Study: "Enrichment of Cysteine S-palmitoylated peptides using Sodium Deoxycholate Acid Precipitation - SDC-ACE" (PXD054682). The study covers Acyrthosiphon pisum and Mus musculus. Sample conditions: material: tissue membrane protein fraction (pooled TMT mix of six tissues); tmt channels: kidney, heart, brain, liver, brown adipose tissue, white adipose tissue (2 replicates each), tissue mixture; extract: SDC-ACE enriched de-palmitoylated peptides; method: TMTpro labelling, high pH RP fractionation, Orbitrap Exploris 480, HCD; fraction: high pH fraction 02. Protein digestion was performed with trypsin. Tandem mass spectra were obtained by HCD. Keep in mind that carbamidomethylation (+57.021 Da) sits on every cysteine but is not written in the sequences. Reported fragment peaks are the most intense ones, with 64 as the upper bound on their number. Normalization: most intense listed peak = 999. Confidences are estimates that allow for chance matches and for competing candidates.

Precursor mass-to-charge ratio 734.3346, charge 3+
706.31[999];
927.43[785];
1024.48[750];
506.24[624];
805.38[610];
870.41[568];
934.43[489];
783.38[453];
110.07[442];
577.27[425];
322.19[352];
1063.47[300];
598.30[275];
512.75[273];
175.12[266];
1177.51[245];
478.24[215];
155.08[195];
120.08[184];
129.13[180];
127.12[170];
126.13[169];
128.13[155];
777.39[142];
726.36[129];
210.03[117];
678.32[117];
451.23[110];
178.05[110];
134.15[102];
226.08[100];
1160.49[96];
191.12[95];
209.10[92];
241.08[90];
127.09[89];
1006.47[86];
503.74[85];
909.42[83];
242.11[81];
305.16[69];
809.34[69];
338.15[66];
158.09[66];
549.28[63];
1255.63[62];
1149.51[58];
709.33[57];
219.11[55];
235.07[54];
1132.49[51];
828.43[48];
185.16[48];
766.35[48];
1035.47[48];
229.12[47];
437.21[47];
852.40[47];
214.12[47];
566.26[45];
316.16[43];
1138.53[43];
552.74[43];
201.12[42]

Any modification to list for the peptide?
Yes, the peptide carries cyclisation to pyroglutamate on the N-terminus.

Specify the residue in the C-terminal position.
Arginine (R)

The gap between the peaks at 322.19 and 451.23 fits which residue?
The match is glutamate (E): gap 129.04, residue mass 129.04.

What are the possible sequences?
[Gln->pyro-Glu]-QGTVHAEVEENPGSGQFEFR (almost certain, 99%)

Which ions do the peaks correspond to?
Imm-H (110.07); Imm-F (120.08); internal PG-CO (127.09); internal PG (155.08); y1-NH3 (158.09); y1 (175.12); internal TV (201.12); internal HA (209.10); internal EV (229.12); a3 (242.11); y2-NH3 (305.16); y2 (322.19); internal HAE (338.15); internal VHAE (437.21); y3 (451.23); a5 (478.24); y9-H2O²⁺ (503.74); b5 (506.24); y9²⁺ (512.75); a6 (549.28); b6 (577.27); y4 (598.30); a7 (678.32); b7 (706.31); y5-NH3 (709.33); y5 (726.36); y6-NH3 (766.35); a8 (777.39); y6 (783.38); b8 (805.38); y7-H2O (852.40); y7 (870.41); y8-H2O (909.42); y8 (927.43); b9 (934.43); y9-H2O (1006.47); y9 (1024.48); a10 (1035.47); b10 (1063.47); y10 (1138.53); b11-NH3 (1160.49); b11 (1177.51)

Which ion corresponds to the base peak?
Ion: b7. m/z: 706.31. Corresponds to the first 7 residues (QGTVHAE), charge 1+.